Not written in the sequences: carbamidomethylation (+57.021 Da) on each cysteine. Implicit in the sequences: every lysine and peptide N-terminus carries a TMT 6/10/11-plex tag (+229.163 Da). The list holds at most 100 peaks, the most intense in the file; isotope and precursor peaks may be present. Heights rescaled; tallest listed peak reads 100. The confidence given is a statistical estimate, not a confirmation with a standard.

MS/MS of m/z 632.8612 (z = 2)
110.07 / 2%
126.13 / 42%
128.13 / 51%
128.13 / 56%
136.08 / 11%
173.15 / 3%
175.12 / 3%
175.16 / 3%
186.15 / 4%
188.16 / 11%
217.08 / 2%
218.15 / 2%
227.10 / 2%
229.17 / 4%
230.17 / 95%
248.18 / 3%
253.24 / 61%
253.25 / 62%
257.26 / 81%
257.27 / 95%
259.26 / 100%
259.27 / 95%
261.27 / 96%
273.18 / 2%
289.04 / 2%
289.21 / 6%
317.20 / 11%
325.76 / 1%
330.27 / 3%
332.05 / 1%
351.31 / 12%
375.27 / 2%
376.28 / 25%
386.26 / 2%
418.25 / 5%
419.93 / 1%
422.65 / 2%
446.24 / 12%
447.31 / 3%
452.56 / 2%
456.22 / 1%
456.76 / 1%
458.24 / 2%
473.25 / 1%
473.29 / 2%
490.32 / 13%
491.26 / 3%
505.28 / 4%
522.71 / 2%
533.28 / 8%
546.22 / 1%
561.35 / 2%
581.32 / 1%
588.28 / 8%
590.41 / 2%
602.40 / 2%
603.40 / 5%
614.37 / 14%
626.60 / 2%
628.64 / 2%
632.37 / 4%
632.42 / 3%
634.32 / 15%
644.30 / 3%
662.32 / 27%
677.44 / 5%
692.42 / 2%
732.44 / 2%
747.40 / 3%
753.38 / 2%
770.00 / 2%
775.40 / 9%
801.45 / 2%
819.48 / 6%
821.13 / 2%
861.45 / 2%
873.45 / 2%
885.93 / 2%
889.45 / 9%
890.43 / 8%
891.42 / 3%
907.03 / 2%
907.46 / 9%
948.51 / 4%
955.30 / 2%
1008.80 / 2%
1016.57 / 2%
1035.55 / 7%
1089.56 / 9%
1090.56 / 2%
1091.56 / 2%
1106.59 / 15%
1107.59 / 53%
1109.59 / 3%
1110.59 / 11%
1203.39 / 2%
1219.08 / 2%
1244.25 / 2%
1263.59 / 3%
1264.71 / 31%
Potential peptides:
#1 SESELNK: high, 90%
PTMs: only the fixed ones | Explained intensity: 34% | Bonds covered: 6 of 6 | Measured neutral mass: 1263.708 Da | Stretches of unproven order: none
Ion assignments: 376.28 is y(1), 490.32 is y(2), 603.40 is y(3), 732.44 is y(4), 819.48 is y(5), 948.51 is y(6), 317.20 is b(1), 446.24 is b(2), 533.28 is b(3), 662.32 is b(4), 775.40 is b(5), 889.45 is b(6), 473.29 is y(2)-NH3, 644.30 is b(4)-H2O, 289.21 is a(1), 418.25 is a(2), 505.28 is a(3), 634.32 is a(4), 747.40 is a(5), 861.45 is a(6), 1264.71 is precursor, 230.17 is cleaved tag, 126.13 is reporter ion, 128.13 is reporter ion, 128.13 is reporter ion

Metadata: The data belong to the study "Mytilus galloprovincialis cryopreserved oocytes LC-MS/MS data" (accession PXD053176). The sample derives from Mytilus galloprovincialis. Experimental condition: material: oocytes; multiplexed conditions: seawater control, DMSO 1.5 M, ethylene glycol 1.5 M, each cryoprotectant with flash freezing or monitored slow freezing; fraction: 2. Digestion protease: trypsin. Recorded on LTQ Orbitrap Elite.